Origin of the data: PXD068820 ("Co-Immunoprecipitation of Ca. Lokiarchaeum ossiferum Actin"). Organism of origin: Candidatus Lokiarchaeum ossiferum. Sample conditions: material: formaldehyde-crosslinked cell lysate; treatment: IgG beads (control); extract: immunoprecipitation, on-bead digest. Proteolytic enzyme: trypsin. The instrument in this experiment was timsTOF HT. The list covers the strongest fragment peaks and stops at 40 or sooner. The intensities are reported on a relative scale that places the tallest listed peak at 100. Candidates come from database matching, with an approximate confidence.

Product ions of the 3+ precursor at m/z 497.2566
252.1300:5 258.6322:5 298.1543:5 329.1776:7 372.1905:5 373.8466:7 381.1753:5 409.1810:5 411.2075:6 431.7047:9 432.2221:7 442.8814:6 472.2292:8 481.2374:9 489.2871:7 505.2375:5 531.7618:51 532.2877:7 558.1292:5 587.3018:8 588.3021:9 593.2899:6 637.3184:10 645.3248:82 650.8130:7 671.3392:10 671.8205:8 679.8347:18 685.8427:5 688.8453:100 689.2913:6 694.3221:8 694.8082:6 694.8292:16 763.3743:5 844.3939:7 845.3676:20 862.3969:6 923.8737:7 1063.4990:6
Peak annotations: 431.7047 y7^2+ | 472.2292 y8-18^2+ | 481.2374 y8^2+ | 489.2871 y4 | 531.7618 y9^2+ | 588.3021 y10^2+ | 645.3248 y11^2+ | 679.8347 y12-18^2+ | 688.8453 y12^2+ | 844.3939 y7-18 | 845.3676 y7-17 | 862.3969 y7
Potential peptides:
1. ISNITVEEDSARR - almost certain, 99%
Theoretical neutral mass: 1488.7532 Da
Precursor mass error: -3.5 ppm
Bond coverage: 7 of 12
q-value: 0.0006
Protein: Glutamyl-tRNA(Gln) amidotransferase subunit E (gatE, A0ABY6HRA0)
Neutral mass: 1488.748 Da
Residues the ladder does not order: E7-D9, S10-R13